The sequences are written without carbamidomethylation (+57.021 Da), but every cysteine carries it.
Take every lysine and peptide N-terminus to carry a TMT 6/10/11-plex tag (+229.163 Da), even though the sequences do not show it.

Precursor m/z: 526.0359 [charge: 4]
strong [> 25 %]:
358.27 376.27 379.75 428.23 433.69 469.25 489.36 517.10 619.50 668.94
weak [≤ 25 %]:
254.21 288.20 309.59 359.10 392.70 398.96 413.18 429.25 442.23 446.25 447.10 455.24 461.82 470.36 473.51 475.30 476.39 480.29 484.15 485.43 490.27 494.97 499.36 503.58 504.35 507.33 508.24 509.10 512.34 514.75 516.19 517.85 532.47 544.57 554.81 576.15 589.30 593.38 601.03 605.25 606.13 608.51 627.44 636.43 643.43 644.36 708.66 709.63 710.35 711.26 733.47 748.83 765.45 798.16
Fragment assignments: 376.27 y1; 507.33 y2; 636.43 y3; 765.45 y4; 554.81 b5++; 619.50 b6++; 668.94 b7++; 733.47 b8++; 798.16 b9++; 358.27 y1-H2O; 489.36 y2-H2O; 480.29 a2; 359.10 y1-H2O isotope
Sequence: YDGKWEVEEMK
How sure: confident
Modified residues: only the fixed ones; Elemental formula: C87[13C]12H152N17[15N]3O27S; Bonds covered: 6 of 10; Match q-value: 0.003; Protein: Calnexin (CANX, P27824); Taxon: Homo sapiens

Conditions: The sample originates from Homo sapiens. Protein cleavage by trypsin. Mass spectrometer: Orbitrap Fusion Lumos. Fragmentation method: CID. Expect fragment mass errors of up to 0.5 m/z.